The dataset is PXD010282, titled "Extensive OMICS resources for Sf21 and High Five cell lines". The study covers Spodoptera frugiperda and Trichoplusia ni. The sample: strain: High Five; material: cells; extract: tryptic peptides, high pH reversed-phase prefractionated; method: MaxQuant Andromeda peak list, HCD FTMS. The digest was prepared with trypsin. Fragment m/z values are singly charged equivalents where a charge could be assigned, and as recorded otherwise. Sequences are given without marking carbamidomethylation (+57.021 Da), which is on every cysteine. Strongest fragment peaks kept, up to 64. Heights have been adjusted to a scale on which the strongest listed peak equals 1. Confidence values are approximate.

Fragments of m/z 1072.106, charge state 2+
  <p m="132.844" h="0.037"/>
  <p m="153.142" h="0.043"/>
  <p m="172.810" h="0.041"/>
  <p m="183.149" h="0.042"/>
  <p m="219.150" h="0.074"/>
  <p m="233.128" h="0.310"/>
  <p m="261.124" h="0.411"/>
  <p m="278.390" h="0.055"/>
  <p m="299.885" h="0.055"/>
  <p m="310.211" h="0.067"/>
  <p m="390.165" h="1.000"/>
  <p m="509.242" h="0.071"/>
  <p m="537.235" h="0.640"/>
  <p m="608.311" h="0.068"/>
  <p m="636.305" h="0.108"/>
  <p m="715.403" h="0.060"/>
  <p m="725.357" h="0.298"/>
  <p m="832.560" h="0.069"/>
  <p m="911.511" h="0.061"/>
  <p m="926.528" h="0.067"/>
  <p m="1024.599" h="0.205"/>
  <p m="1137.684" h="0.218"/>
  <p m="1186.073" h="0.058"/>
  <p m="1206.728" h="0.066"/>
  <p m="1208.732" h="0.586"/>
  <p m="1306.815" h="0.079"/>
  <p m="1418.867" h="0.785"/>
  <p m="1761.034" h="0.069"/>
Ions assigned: 390.165: internal-PYE | 1418.867: b14+ | 537.235: internal-PYEF | 1208.732: b12+ | 725.357: y6+ | 1137.684: b11+ | 1024.599: b10+ | 636.305: internal-PYEFV | 911.511: b9+ | 715.403: b7+
Peptide call: IVSGTEKPVLLAPIPYEFVA (0.90)
Modified residues: none
Formula: C103H163N21O28
Monoisotopic mass: 2142.1976 Da
Matched intensity: 70%
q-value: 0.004
Neutral mass: 2142.197 Da
Specificity: one end was not made by the enzyme
Residues whose order the peaks leave open: I1-K7, P8-V9, P13-I14, P15-A20